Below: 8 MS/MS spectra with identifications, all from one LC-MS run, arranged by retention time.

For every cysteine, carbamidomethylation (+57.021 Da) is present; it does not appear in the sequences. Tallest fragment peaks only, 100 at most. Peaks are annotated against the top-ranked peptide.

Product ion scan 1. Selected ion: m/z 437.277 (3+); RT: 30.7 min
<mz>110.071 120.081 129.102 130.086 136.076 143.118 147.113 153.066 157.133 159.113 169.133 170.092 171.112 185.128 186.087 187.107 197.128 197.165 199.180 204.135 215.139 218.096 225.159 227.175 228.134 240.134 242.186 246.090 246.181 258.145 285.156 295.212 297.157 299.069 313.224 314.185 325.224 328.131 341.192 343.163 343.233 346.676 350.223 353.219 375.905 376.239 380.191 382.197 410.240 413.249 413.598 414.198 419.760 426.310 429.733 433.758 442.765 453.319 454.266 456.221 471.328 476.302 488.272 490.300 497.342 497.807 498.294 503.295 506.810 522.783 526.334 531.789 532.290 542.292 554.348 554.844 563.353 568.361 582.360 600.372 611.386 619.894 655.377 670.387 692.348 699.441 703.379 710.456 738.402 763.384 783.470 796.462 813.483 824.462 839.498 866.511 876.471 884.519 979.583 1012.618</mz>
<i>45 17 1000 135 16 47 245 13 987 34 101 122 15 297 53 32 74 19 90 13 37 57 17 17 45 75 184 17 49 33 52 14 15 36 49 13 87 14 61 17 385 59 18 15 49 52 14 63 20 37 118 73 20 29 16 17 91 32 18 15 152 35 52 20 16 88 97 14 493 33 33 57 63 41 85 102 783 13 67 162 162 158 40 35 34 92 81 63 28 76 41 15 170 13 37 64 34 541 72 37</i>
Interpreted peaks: y1-H2O = 129.102, y1-NH3 = 130.086, y1 = 147.113, a2 = 157.133, internal PV-CO = 169.133, b2 = 185.128, internal AN = 186.087, internal PV = 197.128, internal LL-CO = 199.180, internal LL = 227.175, internal EK-H2O = 240.134, internal LK = 242.186, y2 = 246.181, internal EK = 258.145, internal ANV = 285.156, internal LKA = 313.224, y3-H2O = 325.224, internal NVE = 343.163, y3 = 343.233, y6++ = 350.223, y10+++ = 375.905, y10+++ isotope = 376.239, internal KANV = 413.249, y11+++ = 413.598, internal ANVE = 414.198, b4 = 426.310, y8-H2O++ = 433.758, y8++ = 442.765, y4-H2O = 453.319, internal VEKP = 454.266, y4 = 471.328, b5 = 497.342, y9-H2O++ = 497.807, y9-NH3++ = 498.294, y9++ = 506.810, y10-H2O++ = 554.348, y10-NH3++ = 554.844, y10++ = 563.353, b11++ = 582.360, y5 = 600.372, b6 = 611.386, y11++ = 619.894, y6 = 699.441, b7 = 710.456, y7-NH3 = 796.462, y7 = 813.483, b8 = 839.498, y8-H2O = 866.511, y8 = 884.519, y9 = 1012.618
Peptide: ALLKANVEKPVK
Reliability: very strong, 99%

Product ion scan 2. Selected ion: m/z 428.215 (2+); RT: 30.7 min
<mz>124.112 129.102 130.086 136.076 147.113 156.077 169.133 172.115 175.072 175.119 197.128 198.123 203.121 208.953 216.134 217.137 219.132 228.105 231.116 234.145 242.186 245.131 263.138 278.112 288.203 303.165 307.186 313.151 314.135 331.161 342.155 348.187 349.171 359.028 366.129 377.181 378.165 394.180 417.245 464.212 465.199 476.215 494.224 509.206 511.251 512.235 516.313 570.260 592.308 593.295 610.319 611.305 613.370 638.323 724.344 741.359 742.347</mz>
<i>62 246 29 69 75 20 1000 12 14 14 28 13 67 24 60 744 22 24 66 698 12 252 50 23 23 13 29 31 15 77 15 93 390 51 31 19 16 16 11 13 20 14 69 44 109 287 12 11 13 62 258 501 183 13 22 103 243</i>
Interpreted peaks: y1-H2O = 129.102, y1-NH3 = 130.086, immonium Y = 136.076, y1 = 147.113, internal MV-CO = 203.121, y2-H2O = 216.134, a2 = 217.137, internal MV = 231.116, y2 = 234.145, b2 = 245.131, internal VY = 263.138, y3-H2O = 331.161, y3 = 349.171, internal YN(deam)S = 366.129, internal VYN(deam) = 378.165, internal MVY = 394.180, internal VYN(deam)S = 465.199, y4-H2O = 494.224, internal MVYN(deam) = 509.206, y4 = 512.235, y5-H2O = 593.295, y5 = 611.305, y6 = 742.347
Peptide: LMVYN(deam)SK
Reliability: very strong, 99%

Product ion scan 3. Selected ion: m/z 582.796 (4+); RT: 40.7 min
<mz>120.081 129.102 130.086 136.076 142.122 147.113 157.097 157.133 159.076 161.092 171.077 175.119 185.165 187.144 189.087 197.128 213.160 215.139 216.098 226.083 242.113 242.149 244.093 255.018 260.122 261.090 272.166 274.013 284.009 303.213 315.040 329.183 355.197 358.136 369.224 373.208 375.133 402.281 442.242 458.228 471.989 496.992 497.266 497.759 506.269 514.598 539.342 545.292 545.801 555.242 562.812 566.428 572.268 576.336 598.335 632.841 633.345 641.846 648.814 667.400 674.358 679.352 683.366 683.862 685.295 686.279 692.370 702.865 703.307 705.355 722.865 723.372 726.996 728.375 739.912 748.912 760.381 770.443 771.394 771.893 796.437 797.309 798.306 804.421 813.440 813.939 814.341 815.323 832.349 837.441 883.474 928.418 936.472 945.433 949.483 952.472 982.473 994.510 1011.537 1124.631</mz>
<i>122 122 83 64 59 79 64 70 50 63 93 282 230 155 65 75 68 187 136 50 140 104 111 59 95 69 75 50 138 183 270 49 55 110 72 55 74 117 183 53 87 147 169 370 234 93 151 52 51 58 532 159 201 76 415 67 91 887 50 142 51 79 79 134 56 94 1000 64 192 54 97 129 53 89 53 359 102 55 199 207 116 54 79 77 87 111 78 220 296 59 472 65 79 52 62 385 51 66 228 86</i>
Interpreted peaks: internal SA = 159.076, internal TS-CO = 161.092, internal TS-H2O = 171.077, y1 = 175.119, a2 = 187.144, internal TS = 189.087, b2-H2O = 197.128, b2 = 215.139, internal TN = 216.098, internal NE-H2O = 226.083, internal TSA-H2O = 242.113, internal LQ = 242.149, internal NE = 244.093, internal TSA = 260.122, internal ME = 261.090, y2 = 303.213, b3 = 329.183, internal NEN = 358.136, internal ITSA = 373.208, internal ENM = 375.133, y3 = 402.281, y7++ = 442.242, b4 = 458.228, y8-H2O++ = 497.266, y8-NH3++ = 497.759, y8++ = 506.269, y4 = 539.342, b5-NH3 = 555.242, y9++ = 562.812, b5 = 572.268, y10++ = 598.335, y11-H2O++ = 632.841, y11-H2O++ isotope = 633.345, y11++ = 641.846, y5 = 667.400, y12-H2O++ = 683.366, y12-NH3++ = 683.862, b6-H2O = 685.295, b6-NH3 = 686.279, y12++ = 692.370, b6 = 703.307, y18+++ = 705.355, y13-H2O++ = 739.912, y13++ = 748.912, y6 = 796.437, y14-H2O++ = 804.421, y14++ = 813.440, y14++ isotope = 813.939, b7-H2O = 814.341, b7-NH3 = 815.323, b7 = 832.349, y7 = 883.474, b8-NH3 = 928.418, b8 = 945.433, y8-NH3 = 994.510, y8 = 1011.537, y9 = 1124.631
Peptide: LTNENMEITSALQSEQHVKR
Reliability: very strong, 99%

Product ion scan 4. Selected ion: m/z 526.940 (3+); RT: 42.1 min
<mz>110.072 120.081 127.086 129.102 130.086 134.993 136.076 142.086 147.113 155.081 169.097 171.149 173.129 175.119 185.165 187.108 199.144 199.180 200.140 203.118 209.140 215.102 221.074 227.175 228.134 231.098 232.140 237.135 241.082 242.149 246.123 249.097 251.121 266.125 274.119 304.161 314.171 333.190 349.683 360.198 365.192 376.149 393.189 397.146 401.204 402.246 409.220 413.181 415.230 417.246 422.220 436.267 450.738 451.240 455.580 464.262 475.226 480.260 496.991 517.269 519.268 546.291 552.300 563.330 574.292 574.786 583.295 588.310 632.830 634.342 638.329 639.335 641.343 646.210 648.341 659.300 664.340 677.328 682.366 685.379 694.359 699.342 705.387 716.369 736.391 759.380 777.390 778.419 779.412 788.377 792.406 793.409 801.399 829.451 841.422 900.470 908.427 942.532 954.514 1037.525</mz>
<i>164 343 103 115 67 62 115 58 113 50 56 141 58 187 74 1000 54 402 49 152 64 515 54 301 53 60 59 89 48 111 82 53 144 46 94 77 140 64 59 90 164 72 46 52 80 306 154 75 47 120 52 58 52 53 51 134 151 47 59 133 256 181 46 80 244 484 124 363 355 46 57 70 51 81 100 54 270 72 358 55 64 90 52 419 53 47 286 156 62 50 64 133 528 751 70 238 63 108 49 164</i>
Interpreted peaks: immonium H = 110.072, immonium F = 120.081, internal VV-CO = 171.149, y1 = 175.119, a2 = 187.108, internal VV = 199.144, internal VQ-CO = 200.140, internal HV-CO = 209.140, b2 = 215.102, internal VQ = 228.134, y2 = 232.140, internal HV = 237.135, internal QH = 266.125, b3 = 314.171, internal VQH = 365.192, y7++ = 401.204, y4 = 402.246, y11+++ = 422.220, y8++ = 450.738, y8++ isotope = 451.240, internal VVQH = 464.262, y5 = 517.269, y9++ = 519.268, y10-H2O++ = 574.292, y10-NH3++ = 574.786, y10++ = 583.295, y11++ = 632.830, y6 = 664.340, y12++ = 682.366, y7 = 801.399, y8 = 900.470, y9 = 1037.525
Peptide: DVVVQHVHFDGLGR at M+1
Reliability: strong, 90%

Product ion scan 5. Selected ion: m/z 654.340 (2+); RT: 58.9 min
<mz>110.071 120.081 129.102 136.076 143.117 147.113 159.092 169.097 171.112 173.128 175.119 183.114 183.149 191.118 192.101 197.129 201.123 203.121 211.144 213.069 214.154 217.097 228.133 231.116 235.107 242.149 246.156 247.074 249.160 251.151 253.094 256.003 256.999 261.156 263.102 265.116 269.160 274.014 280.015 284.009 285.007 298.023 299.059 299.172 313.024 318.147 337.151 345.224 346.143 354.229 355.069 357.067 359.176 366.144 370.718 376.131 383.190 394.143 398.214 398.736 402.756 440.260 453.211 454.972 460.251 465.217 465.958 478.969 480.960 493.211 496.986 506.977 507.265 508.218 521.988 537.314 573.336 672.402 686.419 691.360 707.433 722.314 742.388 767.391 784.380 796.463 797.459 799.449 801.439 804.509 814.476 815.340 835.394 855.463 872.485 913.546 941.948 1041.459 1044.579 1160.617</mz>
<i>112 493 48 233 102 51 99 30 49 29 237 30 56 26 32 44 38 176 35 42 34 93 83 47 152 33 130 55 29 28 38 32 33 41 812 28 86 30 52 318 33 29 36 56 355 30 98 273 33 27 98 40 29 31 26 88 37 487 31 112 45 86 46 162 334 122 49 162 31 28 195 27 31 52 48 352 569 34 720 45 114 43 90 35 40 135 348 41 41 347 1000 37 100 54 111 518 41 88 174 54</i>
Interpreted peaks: immonium F = 120.081, internal VA-CO = 143.117, internal VA = 171.112, y1 = 175.119, internal MV-CO = 203.121, internal QL-CO = 214.154, internal VQ = 228.133, internal MV = 231.116, a2 = 235.107, internal QL = 242.149, y2 = 246.156, internal DM = 247.074, b2 = 263.102, y3 = 345.224, internal DMV = 346.143, internal MVQ = 359.176, a3 = 366.144, b3-H2O = 376.131, b3 = 394.143, y7-H2O++ = 398.736, y4 = 460.251, a4 = 465.217, b4 = 493.211, y5 = 573.336, y6 = 686.419, y7-H2O = 796.463, y7-H2O isotope = 797.459, y7 = 814.476, y8 = 913.546, y9 = 1044.579
Peptide: FDMVQLIDVAR at M+1
Reliability: strong, 90%

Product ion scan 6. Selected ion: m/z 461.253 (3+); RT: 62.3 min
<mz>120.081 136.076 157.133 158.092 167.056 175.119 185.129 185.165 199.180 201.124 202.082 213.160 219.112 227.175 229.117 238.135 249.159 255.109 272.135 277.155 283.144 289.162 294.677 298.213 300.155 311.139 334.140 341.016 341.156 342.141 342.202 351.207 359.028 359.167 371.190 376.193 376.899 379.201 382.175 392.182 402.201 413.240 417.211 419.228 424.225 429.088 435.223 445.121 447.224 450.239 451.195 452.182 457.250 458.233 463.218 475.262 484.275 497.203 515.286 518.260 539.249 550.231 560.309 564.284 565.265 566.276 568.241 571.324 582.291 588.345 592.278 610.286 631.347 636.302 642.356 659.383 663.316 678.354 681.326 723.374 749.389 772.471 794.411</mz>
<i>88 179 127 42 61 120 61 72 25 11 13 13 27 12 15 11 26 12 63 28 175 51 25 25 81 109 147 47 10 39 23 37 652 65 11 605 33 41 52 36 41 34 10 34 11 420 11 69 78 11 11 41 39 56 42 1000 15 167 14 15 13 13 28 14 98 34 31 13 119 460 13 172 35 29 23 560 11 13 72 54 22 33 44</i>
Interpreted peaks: immonium F = 120.081, immonium Y = 136.076, internal IA-CO = 157.133, y1-NH3 = 158.092, y1 = 175.119, internal IA = 185.129, internal IV-CO = 185.165, internal LI-CO = 199.180, internal DL-CO = 201.124, internal SN = 202.082, internal IV = 213.160, internal FA = 219.112, internal LI = 227.175, internal DL = 229.117, y4++ = 238.135, y2-NH3 = 272.135, a2 = 283.144, y2 = 289.162, y5++ = 294.677, internal LIA = 298.213, internal ADL = 300.155, b2 = 311.139, internal FAD = 334.140, internal DLI = 342.202, y3-NH3 = 359.167, y3 = 376.193, b3 = 382.175, internal ADLI = 413.240, internal FADL = 447.224, y4-H2O = 457.250, y4-NH3 = 458.233, y4 = 475.262, b4 = 497.203, y5-NH3 = 571.324, a5 = 582.291, y5 = 588.345, b5-H2O = 592.278, b5 = 610.286, y6-NH3 = 642.356, y6 = 659.383, b6 = 723.374, y7 = 772.471, b7 = 794.411
Peptide: YFADLIAIVSNR
Reliability: very strong, 99%

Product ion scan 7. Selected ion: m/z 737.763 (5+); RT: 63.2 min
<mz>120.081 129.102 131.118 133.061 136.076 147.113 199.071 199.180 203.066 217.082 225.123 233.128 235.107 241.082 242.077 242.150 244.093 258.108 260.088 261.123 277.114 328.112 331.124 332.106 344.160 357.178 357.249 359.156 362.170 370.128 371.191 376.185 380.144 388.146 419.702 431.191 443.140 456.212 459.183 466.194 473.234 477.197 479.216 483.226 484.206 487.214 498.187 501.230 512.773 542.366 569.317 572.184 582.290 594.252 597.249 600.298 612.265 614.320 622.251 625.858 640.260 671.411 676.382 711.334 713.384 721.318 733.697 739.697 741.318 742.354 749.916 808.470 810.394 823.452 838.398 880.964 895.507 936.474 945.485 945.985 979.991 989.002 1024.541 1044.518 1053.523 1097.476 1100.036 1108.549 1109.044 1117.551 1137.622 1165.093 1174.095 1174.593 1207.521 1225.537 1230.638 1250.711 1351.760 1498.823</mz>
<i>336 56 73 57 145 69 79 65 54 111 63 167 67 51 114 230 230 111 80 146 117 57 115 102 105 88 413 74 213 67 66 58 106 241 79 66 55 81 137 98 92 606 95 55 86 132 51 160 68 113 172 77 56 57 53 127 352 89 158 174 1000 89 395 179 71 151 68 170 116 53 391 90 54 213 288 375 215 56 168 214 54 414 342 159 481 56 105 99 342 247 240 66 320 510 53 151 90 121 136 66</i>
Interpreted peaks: immonium F = 120.081, y1-H2O = 129.102, immonium Y = 136.076, y1 = 147.113, internal TD-H2O = 199.071, internal SD = 203.066, internal TD = 217.082, a2 = 233.128, internal GSD-H2O = 242.077, internal QI = 242.150, internal DQ = 244.093, internal QE = 258.108, internal GSD = 260.088, b2 = 261.123, internal SDQ = 331.124, internal SED = 332.106, b3-H2O = 344.160, internal DQI = 357.178, y3 = 357.249, internal VGSD = 359.156, b3 = 362.170, internal LQE = 371.191, internal YTD = 380.144, internal GSDQ = 388.146, b4-H2O = 459.183, b4 = 477.197, internal TDYV = 479.216, y9++ = 512.773, y5 = 542.366, y10++ = 569.317, a5 = 612.265, b5-H2O = 622.251, y11++ = 625.858, b5 = 640.260, y6 = 671.411, y12++ = 676.382, b6-H2O = 721.318, y13++ = 749.916, y7 = 808.470, y14++ = 823.452, b7 = 838.398, y15++ = 880.964, y8 = 895.507, y16-H2O++ = 936.474, y16++ = 945.485, y16++ isotope = 945.985, y17-H2O++ = 979.991, y17++ = 989.002, y9 = 1024.541, y18-H2O++ = 1044.518, y18++ = 1053.523, b10 = 1097.476, y29+++ = 1108.549, y19-NH3++ = 1109.044, y19++ = 1117.551, y10 = 1137.622, y20-H2O++ = 1165.093, y20++ = 1174.095, y20++ isotope = 1174.593, b11-H2O = 1207.521, b11 = 1225.537, y21++ = 1230.638, y11 = 1250.711, y12 = 1351.760, y13 = 1498.823
Peptide: PYTDYVVGSDQILQESEDFFTLIESHEGKPLK
Reliability: very strong, 99%

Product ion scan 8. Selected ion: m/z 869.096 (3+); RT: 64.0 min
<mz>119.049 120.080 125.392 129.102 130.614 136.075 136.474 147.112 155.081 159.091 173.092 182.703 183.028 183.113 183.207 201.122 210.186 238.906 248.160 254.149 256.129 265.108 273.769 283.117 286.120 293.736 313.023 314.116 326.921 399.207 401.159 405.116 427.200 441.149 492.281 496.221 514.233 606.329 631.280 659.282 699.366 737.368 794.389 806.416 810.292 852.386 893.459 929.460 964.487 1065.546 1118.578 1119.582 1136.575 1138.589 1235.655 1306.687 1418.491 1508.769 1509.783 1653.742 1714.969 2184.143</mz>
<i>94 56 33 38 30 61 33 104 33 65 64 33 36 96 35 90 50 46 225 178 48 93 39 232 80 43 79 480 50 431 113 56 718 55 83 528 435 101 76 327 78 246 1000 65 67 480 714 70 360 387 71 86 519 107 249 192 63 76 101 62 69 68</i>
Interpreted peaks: immonium F = 120.080, y1-H2O = 129.102, immonium Y = 136.075, y1 = 147.112, internal TA-H2O = 155.081, internal TA = 173.092, internal LS-H2O = 183.113, internal LS = 201.122, y2 = 248.160, a3 = 286.120, b3 = 314.116, a4 = 399.207, b4 = 427.200, y4 = 492.281, b5-H2O = 496.221, b5 = 514.233, y5 = 606.329, b6-H2O = 659.282, y6 = 737.368, y7 = 794.389, y8 = 893.459, y9 = 964.487, y10 = 1065.546, y11-H2O = 1118.578, y11-H2O isotope = 1119.582, y11 = 1136.575, y12 = 1235.655, y13 = 1306.687, y15 = 1508.769, y15 isotope = 1509.783
Peptide: (pyro)-QMALSYFTATTTAVATAVGMNMLTK
Reliability: very strong, 99%

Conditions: The biological material was derived from Homo sapiens. Peptides were generated by digestion with trypsin. Fragmentation was carried out by HCD.